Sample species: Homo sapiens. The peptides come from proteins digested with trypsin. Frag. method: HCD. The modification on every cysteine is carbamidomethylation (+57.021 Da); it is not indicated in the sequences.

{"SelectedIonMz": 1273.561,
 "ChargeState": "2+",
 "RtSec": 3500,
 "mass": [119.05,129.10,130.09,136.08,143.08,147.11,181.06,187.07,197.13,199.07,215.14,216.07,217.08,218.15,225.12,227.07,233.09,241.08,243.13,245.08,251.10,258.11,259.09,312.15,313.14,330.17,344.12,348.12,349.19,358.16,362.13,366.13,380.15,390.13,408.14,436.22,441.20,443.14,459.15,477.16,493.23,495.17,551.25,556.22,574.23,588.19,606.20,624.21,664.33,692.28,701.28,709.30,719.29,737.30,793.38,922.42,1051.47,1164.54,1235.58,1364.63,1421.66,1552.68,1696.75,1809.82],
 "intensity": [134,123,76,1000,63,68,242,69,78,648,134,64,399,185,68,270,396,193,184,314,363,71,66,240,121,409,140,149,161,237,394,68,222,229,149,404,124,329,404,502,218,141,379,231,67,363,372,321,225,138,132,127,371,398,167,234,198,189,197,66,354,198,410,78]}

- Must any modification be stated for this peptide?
  The answer is no.

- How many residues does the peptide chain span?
  The peptide has 23 residues.

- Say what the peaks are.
  129.10 → y1-H2O
130.09 → y1-NH3
136.08 → immonium Y
147.11 → y1
187.07 → internal GE
215.14 → internal EI-CO
217.08 → a2
218.15 → y2
225.12 → internal EI-H2O
227.07 → b2-H2O
233.09 → internal YS-H2O
241.08 → internal EE-H2O
243.13 → internal EI
245.08 → b2
251.10 → internal YS
258.11 → internal GEA
259.09 → internal EE
312.15 → internal SEI-H2O
330.17 → internal SEI
348.12 → internal DYS-H2O
349.19 → y3
358.16 → internal ELD
366.13 → internal DYS
380.15 → a3
390.13 → b3-H2O
408.14 → b3
436.22 → y4
477.16 → b4-H2O
493.23 → internal YSEI
495.17 → b4
551.25 → y5
606.20 → b5-H2O
624.21 → b5
664.33 → y6
709.30 → a6
719.29 → b6-H2O
737.30 → b6
793.38 → y7
922.42 → y8
1051.47 → y9
1164.54 → y10
1235.58 → y11
1364.63 → y12
1421.66 → y13
1552.68 → y14
1696.75 → y16
1809.82 → y17

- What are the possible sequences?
  EDYSEIIGSMGEALEEELDSMAK
Confidence in the match: secure, 99%

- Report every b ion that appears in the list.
  b2, b3, b4, b5 and b6.